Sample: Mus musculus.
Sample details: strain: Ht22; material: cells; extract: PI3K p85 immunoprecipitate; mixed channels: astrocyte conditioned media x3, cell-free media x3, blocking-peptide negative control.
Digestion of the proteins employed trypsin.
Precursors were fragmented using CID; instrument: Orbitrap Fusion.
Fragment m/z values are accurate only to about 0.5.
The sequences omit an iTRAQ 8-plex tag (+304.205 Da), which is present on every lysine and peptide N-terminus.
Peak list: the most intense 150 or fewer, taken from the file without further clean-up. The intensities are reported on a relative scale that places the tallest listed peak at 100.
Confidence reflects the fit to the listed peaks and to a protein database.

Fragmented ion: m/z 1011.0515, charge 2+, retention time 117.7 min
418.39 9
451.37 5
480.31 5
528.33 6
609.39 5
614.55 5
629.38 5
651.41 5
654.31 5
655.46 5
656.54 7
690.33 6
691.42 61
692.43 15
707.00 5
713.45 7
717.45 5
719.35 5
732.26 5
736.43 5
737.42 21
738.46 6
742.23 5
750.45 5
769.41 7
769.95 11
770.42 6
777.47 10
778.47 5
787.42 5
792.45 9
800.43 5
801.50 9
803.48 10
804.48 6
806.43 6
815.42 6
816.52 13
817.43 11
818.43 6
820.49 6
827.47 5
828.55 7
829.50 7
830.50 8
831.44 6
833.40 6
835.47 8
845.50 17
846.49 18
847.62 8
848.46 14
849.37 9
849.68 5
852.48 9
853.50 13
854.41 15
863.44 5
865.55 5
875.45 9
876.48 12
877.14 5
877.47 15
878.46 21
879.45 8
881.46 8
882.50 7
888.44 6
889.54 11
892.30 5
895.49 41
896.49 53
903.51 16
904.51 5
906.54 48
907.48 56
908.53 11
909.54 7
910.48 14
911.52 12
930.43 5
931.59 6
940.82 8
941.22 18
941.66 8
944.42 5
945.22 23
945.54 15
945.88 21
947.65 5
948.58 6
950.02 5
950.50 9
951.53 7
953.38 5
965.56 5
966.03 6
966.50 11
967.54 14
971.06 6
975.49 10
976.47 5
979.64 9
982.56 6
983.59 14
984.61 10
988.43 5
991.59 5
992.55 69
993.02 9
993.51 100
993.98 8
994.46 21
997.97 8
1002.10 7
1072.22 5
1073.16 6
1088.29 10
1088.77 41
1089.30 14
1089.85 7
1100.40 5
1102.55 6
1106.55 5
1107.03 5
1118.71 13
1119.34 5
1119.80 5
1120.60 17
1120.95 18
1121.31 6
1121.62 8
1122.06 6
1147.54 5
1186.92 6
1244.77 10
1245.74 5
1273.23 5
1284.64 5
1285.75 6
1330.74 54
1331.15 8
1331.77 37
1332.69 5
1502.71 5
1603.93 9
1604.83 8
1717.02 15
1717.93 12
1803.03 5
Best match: LTGDPDVLEYYK [strong]
Chemical formula: C79[13C]14H145N19[15N]2O28 | Calculated mass: 2020.0978 Da | Bonds covered: 8 of 11 | Protein: GRB2-associated-binding protein 1 (Gab1, Q9QYY0) | Position in protein: 38-49 | Order not fixed by the main ion series: G3-D4, P5-D6, V7-L8
Peak identities: 691.42: b(4); 1330.74: y(8); 906.54: y(4); 903.51: b(6); 692.43: b(4) 13C; 1118.71: y(6); 889.54: y(4)-NH3; 1244.77: b(9); 777.47: y(3); 1603.93: y(11); 418.39: b(1); 1604.83: y(11) 13C; 888.44: y(4)-H2O; 614.55: y(2); 1245.74: b(9) 13C; 1502.71: y(10); 451.37: y(1); 904.51: b(6) 13C; 778.47: y(3) 13C